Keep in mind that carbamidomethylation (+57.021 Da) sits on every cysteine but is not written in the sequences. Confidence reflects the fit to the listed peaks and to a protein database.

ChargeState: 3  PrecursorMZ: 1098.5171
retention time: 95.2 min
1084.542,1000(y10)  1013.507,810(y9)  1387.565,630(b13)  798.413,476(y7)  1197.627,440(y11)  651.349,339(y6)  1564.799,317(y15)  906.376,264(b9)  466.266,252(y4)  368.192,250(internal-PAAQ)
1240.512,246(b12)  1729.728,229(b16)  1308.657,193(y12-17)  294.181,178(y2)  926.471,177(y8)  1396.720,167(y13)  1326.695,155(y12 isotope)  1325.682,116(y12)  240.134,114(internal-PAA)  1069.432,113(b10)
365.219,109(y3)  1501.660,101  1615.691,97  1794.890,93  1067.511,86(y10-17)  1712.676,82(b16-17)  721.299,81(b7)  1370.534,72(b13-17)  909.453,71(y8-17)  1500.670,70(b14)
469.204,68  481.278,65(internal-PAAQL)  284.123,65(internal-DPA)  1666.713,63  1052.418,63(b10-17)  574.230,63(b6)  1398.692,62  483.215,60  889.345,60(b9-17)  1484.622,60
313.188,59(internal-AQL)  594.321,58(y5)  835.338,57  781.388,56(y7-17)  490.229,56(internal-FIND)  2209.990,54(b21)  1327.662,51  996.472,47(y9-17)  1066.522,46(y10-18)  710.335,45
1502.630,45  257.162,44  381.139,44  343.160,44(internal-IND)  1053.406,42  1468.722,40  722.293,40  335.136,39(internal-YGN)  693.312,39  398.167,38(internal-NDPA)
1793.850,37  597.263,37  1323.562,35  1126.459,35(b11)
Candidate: APSGNM[Oxidation]FGQYGNFINDPAAQLASQFGQTAFK, 99%
Modifications: oxidation on M6 | Molecular formula: C147H213N39O46S | Theoretical neutral mass: 3292.5248 Da | Error: +1.4 ppm | Backbone bonds with an ion: 21 of 30 | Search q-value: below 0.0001 | Observed mass: 3292.529 Da | Residues the ladder does not order: A1-M6, G8-Q9, N15-D16, P17-A18, F30-K31

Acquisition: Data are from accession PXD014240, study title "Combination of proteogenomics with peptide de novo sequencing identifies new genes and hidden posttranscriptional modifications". The sample comes from Sordaria macrospora. The sample was digested using trypsin.